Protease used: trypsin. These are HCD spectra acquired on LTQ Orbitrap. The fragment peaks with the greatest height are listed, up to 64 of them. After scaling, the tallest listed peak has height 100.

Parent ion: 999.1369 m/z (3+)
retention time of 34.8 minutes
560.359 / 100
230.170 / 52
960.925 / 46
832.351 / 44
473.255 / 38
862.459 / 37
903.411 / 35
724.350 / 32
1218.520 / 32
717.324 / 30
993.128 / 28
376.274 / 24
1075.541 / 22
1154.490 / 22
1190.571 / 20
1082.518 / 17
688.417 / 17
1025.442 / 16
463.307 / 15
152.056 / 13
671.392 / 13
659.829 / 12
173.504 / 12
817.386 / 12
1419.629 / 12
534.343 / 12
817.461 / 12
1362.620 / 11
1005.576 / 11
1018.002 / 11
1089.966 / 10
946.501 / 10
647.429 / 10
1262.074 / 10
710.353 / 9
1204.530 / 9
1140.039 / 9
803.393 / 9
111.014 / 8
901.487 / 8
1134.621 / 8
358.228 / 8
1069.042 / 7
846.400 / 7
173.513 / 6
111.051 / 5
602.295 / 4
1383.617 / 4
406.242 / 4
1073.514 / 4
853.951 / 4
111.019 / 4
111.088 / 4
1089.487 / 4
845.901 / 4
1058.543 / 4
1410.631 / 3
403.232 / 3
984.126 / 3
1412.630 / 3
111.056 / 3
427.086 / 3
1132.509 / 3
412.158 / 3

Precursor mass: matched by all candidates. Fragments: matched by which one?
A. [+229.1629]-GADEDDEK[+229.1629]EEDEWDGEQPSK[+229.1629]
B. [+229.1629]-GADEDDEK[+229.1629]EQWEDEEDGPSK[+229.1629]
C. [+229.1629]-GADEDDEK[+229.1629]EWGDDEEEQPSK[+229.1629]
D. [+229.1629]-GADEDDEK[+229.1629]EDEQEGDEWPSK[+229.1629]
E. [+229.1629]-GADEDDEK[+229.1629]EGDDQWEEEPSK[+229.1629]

Best fit: C
Matches (b and y ions) = 20 for A, 16 for B, 28 for C, 16 for D and 16 for E.

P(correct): 99%
Identified fragments: {"y1": 376.274, "y2": 463.307, "y3": 560.359, "y4": 688.417, "y5": 817.461, "y6": 946.501, "y7": 1075.541, "y8": 1190.571, "y10": 1362.620, "y13 2+": 1018.002, "y14 2+": 1082.518, "y15 2+": 1140.039, "y17 2+": 1262.074, "b2": 358.228, "b3": 473.255, "b4": 602.295, "b5": 717.324, "b6": 832.351, "b8 2+": 659.829, "b9 2+": 724.350, "b10 2+": 817.386, "b11 2+": 845.901, "b12 2+": 903.411, "b13 2+": 960.925, "b14 2+": 1025.442, "b15 2+": 1089.966, "b16 2+": 1154.490, "b17 2+": 1218.520, "y4-NH3": 671.392, "y14-H2O 2+": 1073.514, "p-H2O 3+": 993.128, "cleaved tag": 230.170, "b11 2+ isotope": 846.400}